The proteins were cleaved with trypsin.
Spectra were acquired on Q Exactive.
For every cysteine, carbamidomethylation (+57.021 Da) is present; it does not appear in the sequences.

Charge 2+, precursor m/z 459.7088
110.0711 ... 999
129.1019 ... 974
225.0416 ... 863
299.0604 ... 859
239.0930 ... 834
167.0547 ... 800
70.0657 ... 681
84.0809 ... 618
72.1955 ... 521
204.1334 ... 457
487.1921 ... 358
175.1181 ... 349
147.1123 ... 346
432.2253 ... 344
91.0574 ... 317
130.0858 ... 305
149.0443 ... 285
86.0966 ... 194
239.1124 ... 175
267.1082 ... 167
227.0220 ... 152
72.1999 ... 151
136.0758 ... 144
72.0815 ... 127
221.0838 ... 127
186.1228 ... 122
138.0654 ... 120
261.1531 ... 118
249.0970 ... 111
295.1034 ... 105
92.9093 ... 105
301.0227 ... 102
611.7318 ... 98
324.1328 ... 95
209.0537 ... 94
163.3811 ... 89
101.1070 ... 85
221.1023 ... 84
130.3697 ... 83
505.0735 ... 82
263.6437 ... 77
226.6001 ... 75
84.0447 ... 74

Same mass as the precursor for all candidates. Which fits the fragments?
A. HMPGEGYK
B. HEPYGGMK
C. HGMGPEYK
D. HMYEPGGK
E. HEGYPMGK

E

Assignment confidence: confident
Peak labels:
147.1123  y1
204.1334  y2
432.2253  y4
267.1082  b2
324.1328  b3
487.1921  b4
129.1019  y1-H2O
130.0858  y1-NH3
186.1228  y2-H2O
249.0970  b2-H2O
239.1124  a2
70.0657  immonium P
84.0447  immonium E-H2O
84.0809  immonium K-NH3
101.1070  immonium K
110.0711  immonium H
136.0758  immonium Y